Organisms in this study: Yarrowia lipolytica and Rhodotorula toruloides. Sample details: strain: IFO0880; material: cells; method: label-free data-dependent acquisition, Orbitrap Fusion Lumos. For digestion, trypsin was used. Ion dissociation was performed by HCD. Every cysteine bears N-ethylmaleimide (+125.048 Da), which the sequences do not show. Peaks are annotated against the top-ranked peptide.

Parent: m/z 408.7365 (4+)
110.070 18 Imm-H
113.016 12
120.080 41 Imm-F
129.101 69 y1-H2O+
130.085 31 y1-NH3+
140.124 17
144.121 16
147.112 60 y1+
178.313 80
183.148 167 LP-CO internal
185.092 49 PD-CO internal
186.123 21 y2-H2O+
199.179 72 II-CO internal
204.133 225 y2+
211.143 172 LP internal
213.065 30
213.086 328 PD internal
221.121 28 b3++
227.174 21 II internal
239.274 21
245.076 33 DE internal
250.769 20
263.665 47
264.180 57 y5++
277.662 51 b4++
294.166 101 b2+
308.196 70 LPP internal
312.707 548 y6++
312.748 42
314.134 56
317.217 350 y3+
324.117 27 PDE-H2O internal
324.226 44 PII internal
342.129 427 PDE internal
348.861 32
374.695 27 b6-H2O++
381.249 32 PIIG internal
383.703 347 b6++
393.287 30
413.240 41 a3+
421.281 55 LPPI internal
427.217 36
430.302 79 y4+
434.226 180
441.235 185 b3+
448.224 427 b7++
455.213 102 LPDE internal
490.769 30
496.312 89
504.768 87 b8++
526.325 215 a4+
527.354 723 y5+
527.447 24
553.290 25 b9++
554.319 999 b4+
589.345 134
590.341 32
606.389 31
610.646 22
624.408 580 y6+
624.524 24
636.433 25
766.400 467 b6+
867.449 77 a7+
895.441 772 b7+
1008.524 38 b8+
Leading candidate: RHFLPDELPPIIGK (high)
Precursor mass error: -1.6 ppm
Matched intensity: 89%
Cleavages seen: 11 of 13
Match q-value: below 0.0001
Neutral mass: 1630.917 Da
Stretches of unproven order: R1-H2, P5-D6